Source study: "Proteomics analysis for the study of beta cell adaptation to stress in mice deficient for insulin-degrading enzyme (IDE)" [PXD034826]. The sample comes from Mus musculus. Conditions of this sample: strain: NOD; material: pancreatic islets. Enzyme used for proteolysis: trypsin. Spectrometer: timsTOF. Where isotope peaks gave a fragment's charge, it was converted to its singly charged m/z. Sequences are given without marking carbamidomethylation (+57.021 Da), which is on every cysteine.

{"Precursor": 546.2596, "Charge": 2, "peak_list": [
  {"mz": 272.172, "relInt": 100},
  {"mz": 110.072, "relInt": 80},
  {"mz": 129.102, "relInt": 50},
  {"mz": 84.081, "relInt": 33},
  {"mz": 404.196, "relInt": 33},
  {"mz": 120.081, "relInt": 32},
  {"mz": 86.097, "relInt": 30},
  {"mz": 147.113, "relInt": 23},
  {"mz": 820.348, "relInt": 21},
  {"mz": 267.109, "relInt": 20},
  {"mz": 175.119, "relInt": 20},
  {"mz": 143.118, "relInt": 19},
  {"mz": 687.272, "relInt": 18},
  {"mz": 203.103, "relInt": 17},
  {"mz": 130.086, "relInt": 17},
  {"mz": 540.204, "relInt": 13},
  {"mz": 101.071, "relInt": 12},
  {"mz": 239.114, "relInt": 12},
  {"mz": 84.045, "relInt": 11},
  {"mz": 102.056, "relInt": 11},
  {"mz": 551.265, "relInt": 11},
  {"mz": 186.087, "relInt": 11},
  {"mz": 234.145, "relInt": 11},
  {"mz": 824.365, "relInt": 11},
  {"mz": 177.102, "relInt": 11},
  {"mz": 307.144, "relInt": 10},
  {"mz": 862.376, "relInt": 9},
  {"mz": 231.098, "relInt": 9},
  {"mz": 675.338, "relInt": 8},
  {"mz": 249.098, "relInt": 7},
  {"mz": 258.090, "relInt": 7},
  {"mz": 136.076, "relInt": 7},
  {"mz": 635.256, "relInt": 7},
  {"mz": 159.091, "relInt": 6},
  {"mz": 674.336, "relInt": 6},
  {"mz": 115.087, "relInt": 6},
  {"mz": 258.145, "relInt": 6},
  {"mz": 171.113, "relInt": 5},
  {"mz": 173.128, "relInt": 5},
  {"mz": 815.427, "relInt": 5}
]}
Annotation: imm. E-18 84.045 | imm. K-17 84.081 | imm. E 102.056 | imm. F 120.081 | y1 175.119 | b2 186.087 | y2 272.172 | b7 820.348
Shortlist:
- ANFDEKDPR (less likely, 30%)
- KEM[+15.9949]STYTSK picked at isotope +1 (less likely, 25%)
- something unlisted (about even, 45%)
Another sequence also explains some of the peaks.
Precursor neutral mass: 1090.505 Da